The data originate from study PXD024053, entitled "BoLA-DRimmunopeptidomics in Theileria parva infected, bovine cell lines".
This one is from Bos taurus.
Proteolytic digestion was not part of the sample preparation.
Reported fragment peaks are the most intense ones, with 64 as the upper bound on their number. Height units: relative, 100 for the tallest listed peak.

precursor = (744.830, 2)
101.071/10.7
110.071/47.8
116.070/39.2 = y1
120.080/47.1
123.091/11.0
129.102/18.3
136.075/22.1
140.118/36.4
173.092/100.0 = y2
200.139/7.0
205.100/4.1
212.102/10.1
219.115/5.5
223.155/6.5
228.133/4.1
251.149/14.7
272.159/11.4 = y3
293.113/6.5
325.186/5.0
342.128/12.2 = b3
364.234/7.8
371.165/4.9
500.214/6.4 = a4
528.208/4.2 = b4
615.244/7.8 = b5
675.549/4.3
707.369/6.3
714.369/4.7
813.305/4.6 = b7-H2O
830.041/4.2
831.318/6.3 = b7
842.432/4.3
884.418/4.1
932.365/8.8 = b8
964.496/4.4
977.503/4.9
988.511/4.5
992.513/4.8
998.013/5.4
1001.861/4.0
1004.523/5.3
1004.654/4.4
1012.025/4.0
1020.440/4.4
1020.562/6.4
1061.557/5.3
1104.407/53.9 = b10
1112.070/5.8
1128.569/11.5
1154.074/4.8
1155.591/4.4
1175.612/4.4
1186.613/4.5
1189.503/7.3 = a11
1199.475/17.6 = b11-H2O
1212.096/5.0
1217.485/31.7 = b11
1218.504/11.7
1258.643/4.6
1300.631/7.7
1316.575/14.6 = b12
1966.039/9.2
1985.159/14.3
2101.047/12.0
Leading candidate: DPEWSSETDGLVGP (firm, 99%)
PTMs: none; Formula: C64H93N15O26; Calculated monoisotopic mass: 1487.6416 Da; Protein match: Transmembrane protein 179B (TMEM179B, A0AAA9TQV5); Organism: Bos taurus; Measured neutral mass: 1487.645 Da